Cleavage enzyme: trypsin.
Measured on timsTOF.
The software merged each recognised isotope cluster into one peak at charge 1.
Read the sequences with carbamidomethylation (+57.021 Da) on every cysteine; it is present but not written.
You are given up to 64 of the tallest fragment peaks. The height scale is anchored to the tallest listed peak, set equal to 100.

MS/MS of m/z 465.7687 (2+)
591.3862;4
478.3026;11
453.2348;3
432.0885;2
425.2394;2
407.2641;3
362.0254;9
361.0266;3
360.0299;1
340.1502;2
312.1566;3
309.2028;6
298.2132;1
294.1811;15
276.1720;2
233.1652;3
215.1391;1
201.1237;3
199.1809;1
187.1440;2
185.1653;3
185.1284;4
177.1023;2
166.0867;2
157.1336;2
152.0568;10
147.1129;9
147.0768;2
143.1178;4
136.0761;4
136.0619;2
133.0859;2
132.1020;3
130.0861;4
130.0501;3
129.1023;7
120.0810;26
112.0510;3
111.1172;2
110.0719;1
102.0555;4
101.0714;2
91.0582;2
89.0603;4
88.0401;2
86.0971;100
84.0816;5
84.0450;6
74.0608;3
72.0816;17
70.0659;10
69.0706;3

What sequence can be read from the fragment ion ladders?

With a charge of 2+, the precursor at m/z 465.7687 amounts to 929.523 Da as a neutral molecule.

Start at 19.018 (water plus a proton) and follow the y series from the C-terminus:
y1 147.1129: +128.0951 = K
y2 294.1811: +147.0682 = F
y3 407.2641: +113.0830 = L/I
y4 478.3026: +71.0385 = A
y5 591.3862: +113.0836 = L/I
How far from the last y ion to MH+? 339.14 = a gap that this step does not resolve

b-ion series, N-terminus onward, starting at 1.007 (a proton):
b 340.1502: +339.1429 = a gap that this step does not resolve
b 453.2348: +113.0846 = L/I

Combined: <gap 339.1429>LALFK. These steps give only the mass of each gap. L stands for leucine or isoleucine, which have the same mass.

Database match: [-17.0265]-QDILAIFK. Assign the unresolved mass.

[-17.0265]-QDI weighs 339.143, for the gap of 339.1429.
Total: 929.522 Da calculated, 929.523 Da from the precursor.

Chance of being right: 0.99
Peak identities:
- a1, 84.0450
- imm. K-NH3, 84.0816
- imm. L/I, 86.0971
- imm. D, 88.0401
- imm. Q, 101.0714
- imm. F, 120.0810
- y1-H2O, 129.1023
- y1-NH3, 130.0861
- y1, 147.1129
- int. LA-CO, 157.1336
- int. LA, 185.1284
- y2-H2O, 276.1720
- y2, 294.1811
- int. ILA, 298.2132
- a3, 312.1566
- b3, 340.1502
- y3, 407.2641
- a4, 425.2394
- b4, 453.2348
- y4, 478.3026
- y5, 591.3862